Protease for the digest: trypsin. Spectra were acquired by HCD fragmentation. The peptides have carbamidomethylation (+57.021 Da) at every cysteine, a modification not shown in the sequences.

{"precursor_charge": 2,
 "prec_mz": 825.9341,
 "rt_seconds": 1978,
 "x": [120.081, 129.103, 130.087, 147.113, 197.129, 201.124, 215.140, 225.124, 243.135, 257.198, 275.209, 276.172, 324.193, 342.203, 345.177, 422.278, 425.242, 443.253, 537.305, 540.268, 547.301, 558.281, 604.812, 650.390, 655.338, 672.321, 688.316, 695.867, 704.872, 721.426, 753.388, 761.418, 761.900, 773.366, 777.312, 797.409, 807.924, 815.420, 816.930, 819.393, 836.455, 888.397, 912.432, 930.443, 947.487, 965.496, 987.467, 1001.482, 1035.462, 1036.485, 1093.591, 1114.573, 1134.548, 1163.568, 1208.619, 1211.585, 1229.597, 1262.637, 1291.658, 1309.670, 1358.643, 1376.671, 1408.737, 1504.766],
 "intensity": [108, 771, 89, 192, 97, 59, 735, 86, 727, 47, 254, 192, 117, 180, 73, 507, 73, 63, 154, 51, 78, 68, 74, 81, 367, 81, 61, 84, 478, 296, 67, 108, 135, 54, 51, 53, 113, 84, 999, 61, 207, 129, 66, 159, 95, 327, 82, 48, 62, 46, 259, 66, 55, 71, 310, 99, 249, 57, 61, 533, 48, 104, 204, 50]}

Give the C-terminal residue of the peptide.
The residue is lysine (K).

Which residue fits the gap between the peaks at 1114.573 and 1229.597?
Gap: 115.024 | Match: aspartate (D) | Residue mass: 115.027

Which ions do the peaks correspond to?
147.113 y1 +K
275.209 y2 +K
422.278 y3 +F
537.305 y4 +D
650.390 y5 +L
721.426 y6 +A
836.455 y7 +D
965.496 y8 +E
1093.591 y9 +K
547.301 y9 2+
1208.619 y10 +D
604.812 y10 2+
1309.670 y11 +T
655.338 y11 2+
1408.737 y12 +V
704.872 y12 2+
761.418 y13 2+ +I
243.135 b2 +EI
342.203 b3 +V
443.253 b4 +T
558.281 b5 +D
815.420 b7 +KE
930.443 b8 +D
1001.482 b9 +A
1114.573 b10 +L
1229.597 b11 +D
1376.671 b12 +F
1504.766 b13 +K
129.103 y1-H2O
130.087 y1-NH3
257.198 y2-H2O
947.487 y8-H2O
1291.658 y11-H2O
695.867 y12-H2O 2+
225.124 b2-H2O
324.193 b3-H2O
425.242 b4-H2O
540.268 b5-H2O
797.409 b7-H2O
912.432 b8-H2O
1211.585 b11-H2O
1358.643 b12-H2O
215.140 a2
816.930 prec-H2O 2+
201.124 internal VT
276.172 internal FK
345.177 internal TDK
120.081 Imm-F

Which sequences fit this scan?
1. EIVTDKEDALDFKK 99%